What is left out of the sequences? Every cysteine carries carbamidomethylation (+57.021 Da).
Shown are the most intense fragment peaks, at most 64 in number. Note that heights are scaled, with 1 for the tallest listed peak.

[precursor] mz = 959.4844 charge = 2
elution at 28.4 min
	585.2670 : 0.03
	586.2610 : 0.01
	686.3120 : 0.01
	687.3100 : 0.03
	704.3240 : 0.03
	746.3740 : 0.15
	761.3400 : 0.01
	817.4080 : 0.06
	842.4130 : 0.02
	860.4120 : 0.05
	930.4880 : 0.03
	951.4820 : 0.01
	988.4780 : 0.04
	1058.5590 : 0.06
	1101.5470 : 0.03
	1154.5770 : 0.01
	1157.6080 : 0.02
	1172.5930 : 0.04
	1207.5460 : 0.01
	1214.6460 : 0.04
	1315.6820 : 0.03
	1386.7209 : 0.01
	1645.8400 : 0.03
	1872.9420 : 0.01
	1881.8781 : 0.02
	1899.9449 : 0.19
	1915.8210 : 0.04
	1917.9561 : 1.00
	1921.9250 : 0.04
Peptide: GTNTGTATGVQLAPFEEPK (firm, 99%)
Mods: none | Intensity explained: 82% | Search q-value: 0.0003 | Precursor neutral mass: 1916.954 Da
Assigned peaks: 585.2670 (b(7)-H2O), 686.3120 (b(8)-H2O), 704.3240 (b(8)), 746.3740 (y(6)), 761.3400 (b(9)), 817.4080 (y(7)), 842.4130 (b(10)-H2O), 860.4120 (b(10)), 930.4880 (y(8)), 988.4780 (b(11)), 1058.5590 (y(9)), 1101.5470 (b(12)), 1154.5770 (b(13)-H2O), 1157.6080 (y(10)), 1172.5930 (b(13)), 1214.6460 (y(11)), 1315.6820 (y(12)), 1386.7209 (y(13)), 1645.8400 (y(16)), 1917.9561 (precursor)

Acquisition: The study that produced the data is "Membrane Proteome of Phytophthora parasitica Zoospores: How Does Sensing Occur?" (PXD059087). Organism(s): Phytophthora nicotianae. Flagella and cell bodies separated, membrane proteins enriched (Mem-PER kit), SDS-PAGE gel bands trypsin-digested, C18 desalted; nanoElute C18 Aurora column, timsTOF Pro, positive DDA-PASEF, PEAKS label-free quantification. The sample: material: zoospore cell body membrane fraction; time: zoospore stage; medium: V8 liquid medium, then 2% water agar for 7 days, zoospores released in water; extract: membrane-enriched (Mem-PER), SDS-PAGE gel band in-gel tryptic digest. Enzyme used for proteolysis: trypsin. Instrument = timsTOF Pro.